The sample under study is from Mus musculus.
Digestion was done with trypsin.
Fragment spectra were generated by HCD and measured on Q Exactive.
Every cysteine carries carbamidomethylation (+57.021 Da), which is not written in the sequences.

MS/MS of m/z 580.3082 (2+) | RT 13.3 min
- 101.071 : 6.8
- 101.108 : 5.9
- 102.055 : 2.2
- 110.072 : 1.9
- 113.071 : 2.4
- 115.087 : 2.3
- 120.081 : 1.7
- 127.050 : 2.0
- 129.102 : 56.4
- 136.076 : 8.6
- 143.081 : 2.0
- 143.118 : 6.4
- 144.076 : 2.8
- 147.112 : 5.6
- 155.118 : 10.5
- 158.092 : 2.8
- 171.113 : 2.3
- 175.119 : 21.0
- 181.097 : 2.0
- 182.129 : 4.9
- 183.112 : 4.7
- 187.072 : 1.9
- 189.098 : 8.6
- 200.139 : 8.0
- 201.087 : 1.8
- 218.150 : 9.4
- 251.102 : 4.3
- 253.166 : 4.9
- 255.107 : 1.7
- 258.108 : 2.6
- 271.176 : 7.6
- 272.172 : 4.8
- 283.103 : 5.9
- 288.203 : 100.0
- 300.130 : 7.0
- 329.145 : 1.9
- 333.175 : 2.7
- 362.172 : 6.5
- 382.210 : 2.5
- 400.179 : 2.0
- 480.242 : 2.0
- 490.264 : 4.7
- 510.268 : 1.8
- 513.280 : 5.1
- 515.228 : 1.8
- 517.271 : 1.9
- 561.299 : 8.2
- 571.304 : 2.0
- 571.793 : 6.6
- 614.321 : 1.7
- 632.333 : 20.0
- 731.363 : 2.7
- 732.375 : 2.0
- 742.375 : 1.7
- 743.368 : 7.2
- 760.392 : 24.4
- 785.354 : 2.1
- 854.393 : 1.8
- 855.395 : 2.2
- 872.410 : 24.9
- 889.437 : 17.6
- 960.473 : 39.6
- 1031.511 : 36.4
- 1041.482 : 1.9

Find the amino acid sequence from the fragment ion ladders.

The uncharged mass of the precursor at m/z 580.3082 (2+) is 1158.602 Da.

y-ion series, C-terminus onward, starting at 19.018 (water plus a proton):
y1 175.119: +156.101 = R
y2 288.203: +113.084 = L/I
y4 490.264: +202.061 = possibly A + M, or D + S (order not shown)
y5 561.299: +71.035 = A
y6 632.333: +71.034 = A
y7 760.392: +128.059 = Q
y8 889.437: +129.045 = E
y9 960.473: +71.036 = A
y10 1031.511: +71.038 = A
Beyond the last y ion, up to the whole peptide (MH+): 128.10 = K

b series, read from the N-terminus, beginning at a proton (1.007):
b2 200.139: +199.132 = possibly A + K (order not shown)
b3 271.176: +71.037 = A
b? 872.410: +601.234 = an open gap
From the last b ion to the whole peptide (MH+ - H2O): 269.19 = possibly L/I + R (order not shown)

So far the sequence reads KAAEQAA[202.061 Da]LR, with masses in place of the unread parts. Mass does not tell L from I, so L stands for either.

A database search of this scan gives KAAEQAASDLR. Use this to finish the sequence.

202.061 = SD (calculated 202.059)
Calculated mass 1158.599 Da; observed 1158.602 Da.

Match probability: 0.99
Identified fragments:
mz,ion
101.071,immonium Q
101.108,a1+
102.055,immonium E
115.087,int. AA-CO
143.081,int. AA
158.092,y1-NH3+
175.119,y1+
182.129,b2-H2O+
183.112,b2-NH3+
200.139,b2+
201.087,int. AE
253.166,b3-H2O+
258.108,int. EQ
271.176,b3+
288.203,y2+
329.145,int. AEQ
382.210,b4-H2O+
490.264,y4+
510.268,b5-H2O+
561.299,y5+
571.304,parent-H2O++
571.793,parent-NH3++
614.321,y6-H2O+
632.333,y6+
743.368,y7-NH3+
760.392,y7+
854.393,b9-H2O+
872.410,b9+
889.437,y8+
960.473,y9+
1031.511,y10+